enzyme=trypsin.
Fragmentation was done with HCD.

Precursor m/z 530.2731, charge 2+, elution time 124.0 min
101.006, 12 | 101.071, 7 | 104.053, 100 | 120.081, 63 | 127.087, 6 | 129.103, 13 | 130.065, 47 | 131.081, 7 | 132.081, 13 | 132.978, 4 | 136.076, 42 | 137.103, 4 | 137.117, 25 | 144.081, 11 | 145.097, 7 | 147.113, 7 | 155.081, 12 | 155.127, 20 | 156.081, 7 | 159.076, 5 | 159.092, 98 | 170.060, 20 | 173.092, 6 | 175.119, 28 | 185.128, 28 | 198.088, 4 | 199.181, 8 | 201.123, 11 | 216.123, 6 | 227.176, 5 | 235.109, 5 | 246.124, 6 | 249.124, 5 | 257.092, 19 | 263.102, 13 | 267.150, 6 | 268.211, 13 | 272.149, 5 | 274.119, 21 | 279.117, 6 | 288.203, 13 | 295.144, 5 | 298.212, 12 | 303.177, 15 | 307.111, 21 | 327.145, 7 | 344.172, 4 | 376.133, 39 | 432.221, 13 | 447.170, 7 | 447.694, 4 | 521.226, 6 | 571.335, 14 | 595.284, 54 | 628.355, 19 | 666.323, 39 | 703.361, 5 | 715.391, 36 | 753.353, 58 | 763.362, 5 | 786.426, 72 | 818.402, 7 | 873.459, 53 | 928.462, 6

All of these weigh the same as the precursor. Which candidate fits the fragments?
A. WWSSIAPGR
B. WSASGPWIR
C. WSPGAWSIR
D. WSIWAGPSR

B fits best. b and y ions matched in the spectrum: 2 for A, 8 for B, 5 for C and 4 for D.

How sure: 0.99
Peaks accounted for: 159.09 [immonium W]; 786.43 [y7]; 873.46 [y8]; 715.39 [y6]; 175.12 [y1]; 274.12 [b2]; 628.36 [y5]; 571.34 [y4]; 288.20 [y2]; 327.15 [b3-H2O]; 246.12 [a2]